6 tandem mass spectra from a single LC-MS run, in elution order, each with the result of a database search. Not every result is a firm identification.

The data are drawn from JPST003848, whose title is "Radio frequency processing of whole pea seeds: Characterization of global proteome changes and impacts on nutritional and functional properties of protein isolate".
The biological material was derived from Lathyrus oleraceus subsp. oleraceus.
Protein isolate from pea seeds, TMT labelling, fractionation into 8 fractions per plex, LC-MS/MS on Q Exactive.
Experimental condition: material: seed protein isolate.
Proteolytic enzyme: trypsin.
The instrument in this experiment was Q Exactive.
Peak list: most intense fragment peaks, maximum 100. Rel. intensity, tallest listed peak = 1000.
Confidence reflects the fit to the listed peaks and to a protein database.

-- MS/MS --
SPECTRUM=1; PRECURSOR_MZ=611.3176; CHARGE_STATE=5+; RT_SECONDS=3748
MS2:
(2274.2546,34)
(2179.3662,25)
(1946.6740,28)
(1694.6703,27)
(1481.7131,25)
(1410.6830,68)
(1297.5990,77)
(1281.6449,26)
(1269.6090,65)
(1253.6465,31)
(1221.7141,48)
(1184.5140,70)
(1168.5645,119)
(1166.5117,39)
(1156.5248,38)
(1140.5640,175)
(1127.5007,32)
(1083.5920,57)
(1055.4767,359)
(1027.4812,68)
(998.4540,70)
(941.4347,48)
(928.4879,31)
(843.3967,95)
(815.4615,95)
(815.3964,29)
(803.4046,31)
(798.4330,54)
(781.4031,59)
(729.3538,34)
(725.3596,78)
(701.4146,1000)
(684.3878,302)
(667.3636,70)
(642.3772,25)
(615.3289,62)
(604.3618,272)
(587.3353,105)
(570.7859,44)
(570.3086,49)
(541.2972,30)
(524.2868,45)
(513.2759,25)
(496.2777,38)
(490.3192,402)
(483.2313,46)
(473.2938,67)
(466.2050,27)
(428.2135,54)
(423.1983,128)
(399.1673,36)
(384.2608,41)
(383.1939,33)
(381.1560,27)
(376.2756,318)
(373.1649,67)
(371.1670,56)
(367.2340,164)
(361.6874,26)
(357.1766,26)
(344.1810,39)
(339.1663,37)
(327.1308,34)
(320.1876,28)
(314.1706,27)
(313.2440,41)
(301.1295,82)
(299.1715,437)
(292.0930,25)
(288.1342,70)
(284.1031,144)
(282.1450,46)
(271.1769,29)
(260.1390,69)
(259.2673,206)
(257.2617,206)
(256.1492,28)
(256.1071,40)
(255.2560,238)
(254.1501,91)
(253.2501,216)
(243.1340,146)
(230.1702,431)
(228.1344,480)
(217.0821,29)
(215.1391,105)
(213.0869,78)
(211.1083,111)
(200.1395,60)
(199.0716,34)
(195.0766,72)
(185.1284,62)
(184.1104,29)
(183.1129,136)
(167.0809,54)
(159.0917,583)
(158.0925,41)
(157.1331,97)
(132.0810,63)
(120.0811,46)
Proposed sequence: LNALEPDNRIESEGGLIETWNPNNK(+229.16) (90%)
Share of listed intensity explained: 57%
Bond coverage: 9 of 24
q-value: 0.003
Source protein: Legumin A2 (LEGA2, P15838)
Residues whose order the peaks leave open: L1-N2, L4-E5, P6-E13, G14-W20
Annotated peaks:
701.4146: y4
159.0917: W immonium
228.1344: b2
299.1715: b3
230.1702: whole tag
490.3192: y2
376.2756: y1
684.3878: y4-17
604.3618: y3
243.1340: int(LE)
211.1083: b2-17
215.1391: int(LE-28)
587.3353: y3-17
157.1331: int(AL-28)
815.4615: y5
301.1295: int(WN)
725.3596: int(PDNRIE)
213.0869: int(PD)
288.1342: int(TW)
260.1390: int(TW-28)
473.2938: y2-17
185.1284: int(AL)
200.1395: a2
428.2135: int(NALE)
798.4330: y5-17
282.1450: b3-17
483.2313: int(PDNR)
344.1810: int(IET)
327.1308: int(PDN)
199.0716: int(ES-18)
541.2972: b5
217.0821: int(ES)
271.1769: a3
314.1706: int(ALE)
357.1766: int(EGGL)
1481.7131: b13
513.2759: int(NRIE)

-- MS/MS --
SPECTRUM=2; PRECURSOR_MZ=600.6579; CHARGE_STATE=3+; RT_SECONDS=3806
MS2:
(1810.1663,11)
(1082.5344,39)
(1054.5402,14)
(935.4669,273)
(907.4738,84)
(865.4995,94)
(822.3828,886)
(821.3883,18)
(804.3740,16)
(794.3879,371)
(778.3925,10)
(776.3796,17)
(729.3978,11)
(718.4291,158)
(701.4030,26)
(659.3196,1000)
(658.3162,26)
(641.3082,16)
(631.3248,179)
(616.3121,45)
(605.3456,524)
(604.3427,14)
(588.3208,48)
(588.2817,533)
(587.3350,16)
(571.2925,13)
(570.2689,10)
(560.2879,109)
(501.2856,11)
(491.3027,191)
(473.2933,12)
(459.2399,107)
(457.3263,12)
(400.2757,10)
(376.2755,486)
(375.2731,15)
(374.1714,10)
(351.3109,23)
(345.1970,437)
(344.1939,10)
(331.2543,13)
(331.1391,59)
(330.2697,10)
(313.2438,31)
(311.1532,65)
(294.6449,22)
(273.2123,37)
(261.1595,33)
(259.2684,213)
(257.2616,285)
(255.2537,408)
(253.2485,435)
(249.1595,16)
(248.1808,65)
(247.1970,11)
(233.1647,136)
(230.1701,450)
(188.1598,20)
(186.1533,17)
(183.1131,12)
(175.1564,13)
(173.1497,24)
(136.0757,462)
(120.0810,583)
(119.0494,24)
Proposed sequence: (+229.16)-N(+0.98)NEAYLFINDK(+229.16) (98%)
Share of listed intensity explained: 78%
Bond coverage: 10 of 10
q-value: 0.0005
Residues whose order the peaks leave open: none
Annotated peaks:
659.3196: b4
822.3828: b5
120.0810: F immonium
588.2817: b3
605.3456: y3
376.2755: y1
136.0757: Y immonium
230.1701: whole tag
345.1970: b1
794.3879: a5
935.4669: b6
491.3027: y2
631.3248: a4
718.4291: y4
233.1647: int(LF-28)
560.2879: a3
459.2399: b2
865.4995: y5
907.4738: a6
588.3208: y3-17
1082.5344: b7
261.1595: int(LF)
701.4030: y4-17
641.3082: b4-18
804.3740: b5-18
587.3350: y3-18
1054.5402: a7
473.2933: y2-18
570.2689: b3-18

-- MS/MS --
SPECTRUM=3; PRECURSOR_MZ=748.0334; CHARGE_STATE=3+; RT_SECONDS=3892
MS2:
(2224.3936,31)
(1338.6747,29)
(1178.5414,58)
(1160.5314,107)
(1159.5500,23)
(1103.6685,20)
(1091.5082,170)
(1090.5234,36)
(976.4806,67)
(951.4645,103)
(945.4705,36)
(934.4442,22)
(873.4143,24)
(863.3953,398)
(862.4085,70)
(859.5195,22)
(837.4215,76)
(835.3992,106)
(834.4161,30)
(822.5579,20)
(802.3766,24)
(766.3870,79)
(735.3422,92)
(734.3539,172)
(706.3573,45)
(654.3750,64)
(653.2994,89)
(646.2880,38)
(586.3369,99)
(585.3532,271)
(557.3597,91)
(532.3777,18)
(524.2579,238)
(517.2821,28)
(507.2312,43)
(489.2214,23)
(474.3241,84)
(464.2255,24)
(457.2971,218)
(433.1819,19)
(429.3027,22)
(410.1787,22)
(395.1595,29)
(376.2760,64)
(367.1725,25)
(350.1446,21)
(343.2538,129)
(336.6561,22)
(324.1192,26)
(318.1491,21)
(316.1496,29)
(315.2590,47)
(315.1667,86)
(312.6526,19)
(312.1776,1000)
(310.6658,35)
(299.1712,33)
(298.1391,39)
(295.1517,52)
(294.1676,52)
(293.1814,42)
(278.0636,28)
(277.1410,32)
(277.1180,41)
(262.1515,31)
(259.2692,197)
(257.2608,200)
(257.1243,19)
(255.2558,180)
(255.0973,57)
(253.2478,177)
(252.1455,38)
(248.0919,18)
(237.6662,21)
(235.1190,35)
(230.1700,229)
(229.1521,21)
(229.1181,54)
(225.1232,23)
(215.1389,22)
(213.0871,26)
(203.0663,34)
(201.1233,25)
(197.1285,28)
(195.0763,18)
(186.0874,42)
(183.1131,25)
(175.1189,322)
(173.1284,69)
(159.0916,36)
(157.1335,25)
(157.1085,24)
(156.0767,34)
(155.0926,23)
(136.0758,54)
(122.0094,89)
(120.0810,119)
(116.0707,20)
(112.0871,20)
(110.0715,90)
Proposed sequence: [+229.1629]-LNQC[+45.9877]Q[+0.9840]LDSINALEPDHR (90%)
Annotated peaks:
312.1776: y2
863.3953: b5
175.1189: y1
585.3532: b3
524.2579: y4
230.1700: whole tag
457.2971: b2
734.3539: b4
1091.5082: b7
343.2538: b1
1160.5314: b8-18
835.3992: a5
951.4645: y8
557.3597: a3
110.0715: H immonium
653.2994: y5
315.1667: int(SIN)
766.3870: y6
837.4215: y7
173.1284: int(SI-28)
976.4806: b6
1178.5414: b8
229.1181: int(LD)
294.1676: y2-18
295.1517: y2-17
315.2590: a1
706.3573: a4
507.2312: y4-17
186.0874: int(NA)
298.1391: int(LDS-18)
203.0663: int(DS)
299.1712: int(INA)
316.1496: int(LDS)
278.0636: int(QC[+45.9877])
213.0871: int(PD)
201.1233: int(SI)
183.1131: int(SI-18)
157.1085: y1-18
410.1787: y3-17
934.4442: y8-17
429.3027: a2
318.1491: y5-18^2
350.1446: int(PDH)
112.0871: R-17 immonium

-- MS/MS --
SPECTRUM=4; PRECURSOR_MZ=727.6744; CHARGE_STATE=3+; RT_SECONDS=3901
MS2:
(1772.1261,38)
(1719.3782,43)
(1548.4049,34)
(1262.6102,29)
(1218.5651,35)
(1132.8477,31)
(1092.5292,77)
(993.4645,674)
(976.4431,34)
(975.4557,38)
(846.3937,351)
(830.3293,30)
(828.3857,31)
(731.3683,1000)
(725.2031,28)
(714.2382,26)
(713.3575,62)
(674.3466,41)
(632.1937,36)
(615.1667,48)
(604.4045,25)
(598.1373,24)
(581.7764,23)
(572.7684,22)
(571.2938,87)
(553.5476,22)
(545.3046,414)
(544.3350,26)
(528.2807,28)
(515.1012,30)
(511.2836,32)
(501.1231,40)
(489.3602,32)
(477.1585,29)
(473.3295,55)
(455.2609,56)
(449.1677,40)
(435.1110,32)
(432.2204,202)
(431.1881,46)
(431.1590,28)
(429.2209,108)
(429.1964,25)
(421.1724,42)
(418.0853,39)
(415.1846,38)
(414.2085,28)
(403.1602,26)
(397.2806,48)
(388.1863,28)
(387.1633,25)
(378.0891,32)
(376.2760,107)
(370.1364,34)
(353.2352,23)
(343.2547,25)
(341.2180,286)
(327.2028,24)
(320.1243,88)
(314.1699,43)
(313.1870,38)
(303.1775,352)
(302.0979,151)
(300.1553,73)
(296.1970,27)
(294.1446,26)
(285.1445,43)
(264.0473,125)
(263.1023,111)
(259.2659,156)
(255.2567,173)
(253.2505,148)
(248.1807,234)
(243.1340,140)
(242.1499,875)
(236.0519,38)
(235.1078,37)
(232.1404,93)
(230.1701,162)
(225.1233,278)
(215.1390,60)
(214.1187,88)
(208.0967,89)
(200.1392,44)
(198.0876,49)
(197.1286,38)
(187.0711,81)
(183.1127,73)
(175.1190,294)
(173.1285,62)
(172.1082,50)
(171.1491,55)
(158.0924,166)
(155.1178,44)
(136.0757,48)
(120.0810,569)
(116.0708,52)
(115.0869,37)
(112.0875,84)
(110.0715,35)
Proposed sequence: LQVVNC[+45.9877]NGNTVFDGELEAGR (90%)
Annotated peaks:
731.3683: y7
242.1499: b2
993.4645: y9
120.0810: F immonium
545.3046: y5
303.1775: y3
846.3937: y8
175.1190: y1
341.2180: b3
225.1233: b2-17
432.2204: y4
158.0924: y1-17
302.0979: int(DGE)
243.1340: int(EL)
264.0473: int(NC[+45.9877])
263.1023: int(FD)
232.1404: y2
320.1243: int(FDG)
214.1187: int(VN)
112.0875: R-17 immonium
187.0711: int(GE)
1092.5292: y10
300.1553: int(GEL)
713.3575: y7-18
215.1390: int(EL-28)
314.1699: int(LEA)
674.3466: y6
449.1677: int(FDGE)
236.0519: int(NC[+45.9877]-28)
975.4557: y9-18
415.1846: y8-17^2
313.1870: int(VVN)
235.1078: int(FD-28)
976.4431: y9-17
378.0891: int(NC[+45.9877]N)
435.1110: int(NC[+45.9877]NG)
828.3857: y8-18
477.1585: int(VNC[+45.9877]N)
528.2807: y5-17
414.2085: y4-18
387.1633: int(NGNT)
429.1964: int(GELE)
327.2028: int(QVV)

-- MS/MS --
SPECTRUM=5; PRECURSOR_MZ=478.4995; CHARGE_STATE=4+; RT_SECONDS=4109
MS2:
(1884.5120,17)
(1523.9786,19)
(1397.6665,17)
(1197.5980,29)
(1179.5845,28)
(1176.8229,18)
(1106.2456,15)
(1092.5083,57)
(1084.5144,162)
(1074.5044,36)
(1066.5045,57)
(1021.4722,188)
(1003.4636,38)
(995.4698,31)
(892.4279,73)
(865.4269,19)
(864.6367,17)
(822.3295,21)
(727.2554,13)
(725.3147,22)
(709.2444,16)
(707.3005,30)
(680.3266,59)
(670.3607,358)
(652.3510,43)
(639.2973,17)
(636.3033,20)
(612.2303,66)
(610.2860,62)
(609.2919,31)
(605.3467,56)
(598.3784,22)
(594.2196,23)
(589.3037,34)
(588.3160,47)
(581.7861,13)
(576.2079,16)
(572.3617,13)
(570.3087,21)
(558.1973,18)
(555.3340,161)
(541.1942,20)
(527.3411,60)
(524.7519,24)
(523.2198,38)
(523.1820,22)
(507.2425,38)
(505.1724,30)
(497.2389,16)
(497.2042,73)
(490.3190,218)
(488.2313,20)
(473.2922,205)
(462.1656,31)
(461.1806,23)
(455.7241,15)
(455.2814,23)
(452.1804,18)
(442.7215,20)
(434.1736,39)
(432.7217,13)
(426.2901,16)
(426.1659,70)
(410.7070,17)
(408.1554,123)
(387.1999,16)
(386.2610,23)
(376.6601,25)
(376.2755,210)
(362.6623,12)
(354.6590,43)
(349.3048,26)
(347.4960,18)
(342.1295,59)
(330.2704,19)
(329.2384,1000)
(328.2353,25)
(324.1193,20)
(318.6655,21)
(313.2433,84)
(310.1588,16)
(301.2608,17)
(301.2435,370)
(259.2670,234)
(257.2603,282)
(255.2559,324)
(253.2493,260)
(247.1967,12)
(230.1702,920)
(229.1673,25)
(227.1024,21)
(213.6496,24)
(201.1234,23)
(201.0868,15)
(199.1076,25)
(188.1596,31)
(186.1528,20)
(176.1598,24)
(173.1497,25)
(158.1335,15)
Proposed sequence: (+229.16)-VPEDLAEAITDNK(+229.16), carrying a calcium ion in place of two protons (+37.947 Da) at an undetermined site (90%)
Source protein: Cupin type-1 domain-containing protein (KIW84_024656, A0A9D5BCZ9)
Annotated peaks:
329.2384: b1
230.1702: whole tag
301.2435: a1
490.3190: y2
376.2755: y1
473.2922: y2-17
1021.4722: b7
555.3340: b3
892.4279: b6
527.3411: a3
1092.5083: b8
605.3467: y3
588.3160: y3-17
1003.4636: b7-18
1074.5044: b8-18
426.2901: b2

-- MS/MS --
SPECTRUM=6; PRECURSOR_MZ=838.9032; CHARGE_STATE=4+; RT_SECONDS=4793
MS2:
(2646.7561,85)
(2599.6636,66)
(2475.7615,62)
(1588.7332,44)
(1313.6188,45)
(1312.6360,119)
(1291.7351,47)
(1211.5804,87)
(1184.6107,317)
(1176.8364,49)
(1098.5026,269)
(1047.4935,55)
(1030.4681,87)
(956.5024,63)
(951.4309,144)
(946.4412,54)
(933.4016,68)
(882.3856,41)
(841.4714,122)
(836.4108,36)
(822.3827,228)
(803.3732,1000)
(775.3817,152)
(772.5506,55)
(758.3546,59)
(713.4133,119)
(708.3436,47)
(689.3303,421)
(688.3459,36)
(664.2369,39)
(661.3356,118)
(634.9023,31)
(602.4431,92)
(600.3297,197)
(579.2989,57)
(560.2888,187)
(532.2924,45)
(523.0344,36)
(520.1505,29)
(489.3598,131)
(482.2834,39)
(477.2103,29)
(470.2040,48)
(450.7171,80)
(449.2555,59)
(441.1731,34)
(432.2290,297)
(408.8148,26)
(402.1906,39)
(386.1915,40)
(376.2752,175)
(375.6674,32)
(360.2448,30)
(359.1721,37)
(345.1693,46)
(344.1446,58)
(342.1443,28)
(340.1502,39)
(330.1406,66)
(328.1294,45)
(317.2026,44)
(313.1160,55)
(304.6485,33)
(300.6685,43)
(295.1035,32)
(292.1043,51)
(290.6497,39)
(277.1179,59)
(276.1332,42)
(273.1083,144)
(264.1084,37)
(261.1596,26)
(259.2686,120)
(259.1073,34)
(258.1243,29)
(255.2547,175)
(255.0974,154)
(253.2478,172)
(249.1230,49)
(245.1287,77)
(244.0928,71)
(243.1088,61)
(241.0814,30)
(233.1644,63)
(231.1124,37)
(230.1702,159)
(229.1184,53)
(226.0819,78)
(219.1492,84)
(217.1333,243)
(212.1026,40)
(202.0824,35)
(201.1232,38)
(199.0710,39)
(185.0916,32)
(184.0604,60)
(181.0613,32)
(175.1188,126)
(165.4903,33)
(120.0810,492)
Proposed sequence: (+229.16)-SDQENPFIFESNQFQTLFENEN(-17.03)GHIR (70%); or (+229.16)-SDQENPFIFESNQFQTLFEN(-17.03)ENGHIR (5%)
Annotated peaks under the best match:
803.3732: b5
120.0810: F immonium
689.3303: b4
432.2290: b2
1098.5026: y9
217.1333: int(PF-28)
822.3827: y7
560.2888: b3
230.1702: whole tag
775.3817: a5
951.4309: y8
175.1188: y1
1312.6360: y11
661.3356: a4
1030.4681: b7-17
1211.5804: y10
245.1287: int(PF)
244.0928: int(DQ)
330.1406: int(SNQ)
233.1644: int(FI-28)
243.1088: int(NQ)
277.1179: int(FE)
579.2989: y5
1047.4935: b7
292.1043: int(N(-17.03)GH)
249.1230: int(FE-28)
708.3436: y6
532.2924: a3
317.2026: b1
276.1332: int(QF)
212.1026: int(NP)
482.2834: y4
359.1721: int(NPF)
202.0824: int(SN)
259.1073: int(FE-18)
477.2103: int(SNQF)
261.1596: int(FI)